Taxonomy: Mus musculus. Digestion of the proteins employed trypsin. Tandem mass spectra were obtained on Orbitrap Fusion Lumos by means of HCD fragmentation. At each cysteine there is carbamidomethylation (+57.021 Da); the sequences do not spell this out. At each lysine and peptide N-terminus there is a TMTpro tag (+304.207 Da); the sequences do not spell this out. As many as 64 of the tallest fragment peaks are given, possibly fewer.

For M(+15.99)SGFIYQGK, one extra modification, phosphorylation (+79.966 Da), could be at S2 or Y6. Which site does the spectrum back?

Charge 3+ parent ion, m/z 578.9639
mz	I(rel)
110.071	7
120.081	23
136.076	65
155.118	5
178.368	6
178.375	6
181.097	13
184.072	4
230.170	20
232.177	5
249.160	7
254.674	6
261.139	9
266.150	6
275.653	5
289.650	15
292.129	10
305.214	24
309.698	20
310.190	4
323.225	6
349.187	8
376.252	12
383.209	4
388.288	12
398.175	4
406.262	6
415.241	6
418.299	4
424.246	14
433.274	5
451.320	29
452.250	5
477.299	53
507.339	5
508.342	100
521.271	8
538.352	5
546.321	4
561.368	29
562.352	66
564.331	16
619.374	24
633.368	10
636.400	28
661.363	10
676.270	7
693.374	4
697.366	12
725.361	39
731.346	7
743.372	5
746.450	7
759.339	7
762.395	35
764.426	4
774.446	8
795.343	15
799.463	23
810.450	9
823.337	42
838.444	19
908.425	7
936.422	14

Site assignment: S2 (M(+15.99)S(+79.97)GFIYQGK). y4 at 799.463, b4 at 823.337 and b5 at 936.422 can be matched with the modification on S2, but not with it on Y6.

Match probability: 0.99
Fragment matches:
  120.081 Imm-F
  136.076 Imm-Y
  254.674 y2²⁺
  292.129 YQ internal
  305.214 tag ion
  310.190 y3-NH3²⁺
  451.320 y1
  452.250 b1
  508.342 y2
  521.271 b2-H3PO4
  619.374 y3-NH3
  636.400 y3
  676.270 b3
  725.361 b4-H3PO4
  759.339 b4-CH4SO
  795.343 a4
  799.463 y4
  823.337 b4
  838.444 b5-H3PO4
  908.425 a5
  936.422 b5